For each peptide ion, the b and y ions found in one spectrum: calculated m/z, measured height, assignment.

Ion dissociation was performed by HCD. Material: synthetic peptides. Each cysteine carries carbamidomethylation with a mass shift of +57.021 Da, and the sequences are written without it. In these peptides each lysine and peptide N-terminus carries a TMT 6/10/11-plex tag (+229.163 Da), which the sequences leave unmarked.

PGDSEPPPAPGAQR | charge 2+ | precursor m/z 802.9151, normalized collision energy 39
<peaks>
175.119 | 0.21 "y1"
303.178 | 0.03 "y2"
384.244 | 0.05 "b2"
499.271 | 0.67 "b3"
528.289 | 0.19 "y5"
586.303 | 0.15 "b4"
599.326 | 0.01 "y6"
696.379 | 0.08 "y7"
715.346 | 0.61 "b5"
793.432 | 0.20 "y8"
812.399 | 0.13 "b6"
890.484 | 1.00 "y9"
909.452 | 0.01 "b7"
1019.527 | 0.03 "y10"
1077.541 | 0.11 "b9"
1106.559 | 0.25 "y11"
1221.586 | 0.01 "y12"
1430.711 | 0.04 "b13"
</peaks>

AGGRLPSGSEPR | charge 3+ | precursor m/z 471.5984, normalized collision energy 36
<peaks>
175.119 | 0.25 "y1"
272.172 | 1.00 "y2"
286.179 | 0.23 "b4^2"
301.207 | 0.03 "b1"
342.721 | 0.03 "b5^2"
358.229 | 0.03 "b2"
365.180 | 0.07 "y7^2"
415.250 | 0.05 "b3"
434.764 | 0.02 "b7^2"
463.274 | 0.04 "b8^2"
488.246 | 0.02 "y4"
506.790 | 0.12 "b9^2"
545.268 | 0.08 "y5"
571.312 | 0.57 "b10^2"
619.838 | 0.04 "b11^2"
632.300 | 0.14 "y6"
729.353 | 0.25 "y7"
842.437 | 0.07 "y8"
</peaks>

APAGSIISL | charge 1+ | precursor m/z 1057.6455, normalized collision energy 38
<peaks>
219.134 | 0.03 "y2"
301.207 | 1.00 "b1"
332.218 | 0.01 "y3"
469.297 | 0.18 "b3"
526.319 | 0.22 "b4"
613.351 | 0.71 "b5"
726.435 | 0.31 "b6"
757.445 | 0.05 "y8"
839.519 | 0.12 "b7"
926.551 | 0.04 "b8"
</peaks>

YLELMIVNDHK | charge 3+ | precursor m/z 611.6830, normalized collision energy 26
<peaks>
257.171 | 0.57 "y2^2"
314.684 | 0.22 "y3^2"
371.706 | 0.51 "y4^2"
376.276 | 0.43 "y1"
393.234 | 0.03 "b1"
421.240 | 0.53 "y5^2"
477.782 | 0.19 "y6^2"
506.318 | 0.03 "b2"
513.335 | 0.50 "y2"
543.302 | 0.07 "y7^2"
599.844 | 0.06 "y8^2"
628.362 | 0.32 "y3"
635.360 | 0.14 "b3"
720.908 | 0.06 "y10^2"
729.387 | 0.17 "b10^2"
742.405 | 0.79 "y4"
748.444 | 0.51 "b4"
841.473 | 0.33 "y5"
879.485 | 1.00 "b5"
954.557 | 0.07 "y6"
992.569 | 0.60 "b6"
1091.637 | 0.24 "b7"
1205.680 | 0.04 "b8"
1320.707 | 0.18 "b9"
</peaks>

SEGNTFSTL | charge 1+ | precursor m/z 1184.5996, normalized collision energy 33
<peaks>
317.202 | 0.33 "b1"
446.245 | 0.70 "b2"
503.266 | 0.28 "b3"
617.309 | 0.85 "b4"
718.357 | 1.00 "b5"
865.425 | 0.85 "b6"
952.457 | 0.60 "b7"
1053.505 | 0.29 "b8"
</peaks>

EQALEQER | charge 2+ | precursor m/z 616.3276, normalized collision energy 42
<peaks>
175.119 | 1.00 "y1"
304.162 | 0.10 "y2"
359.213 | 0.41 "b1"
432.220 | 0.39 "y3"
487.271 | 0.46 "b2"
558.308 | 0.91 "b3"
561.263 | 0.08 "y4"
671.393 | 0.56 "b4"
674.347 | 0.10 "y5"
745.384 | 0.16 "y6"
800.435 | 0.44 "b5"
873.442 | 0.26 "y7"
928.494 | 0.13 "b6"
1057.536 | 0.12 "b7"
</peaks>

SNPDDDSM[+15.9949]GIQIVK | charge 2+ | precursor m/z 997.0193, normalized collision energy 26
<peaks>
317.202 | 0.18 "b1"
376.276 | 1.00 "y1"
431.245 | 0.59 "b2"
475.344 | 0.45 "y2"
528.298 | 0.04 "b3"
588.428 | 0.20 "y3"
643.325 | 0.56 "b4"
716.487 | 0.29 "y4"
758.352 | 0.84 "b5"
781.900 | 0.10 "y12^2"
829.571 | 0.04 "y5"
838.922 | 0.07 "y13^2"
873.379 | 0.73 "b6"
960.411 | 0.09 "b7"
1033.628 | 0.03 "y7"
1107.446 | 0.05 "b8"
1120.660 | 0.36 "y8"
1164.468 | 0.06 "b9"
1235.687 | 0.38 "y9"
1277.552 | 0.14 "b10"
1350.714 | 0.20 "y10"
1405.610 | 0.12 "b11"
1465.741 | 0.04 "y11"
1518.694 | 0.14 "b12"
1562.793 | 0.17 "y12"
1617.763 | 0.18 "b13"
1676.836 | 0.03 "y13"
</peaks>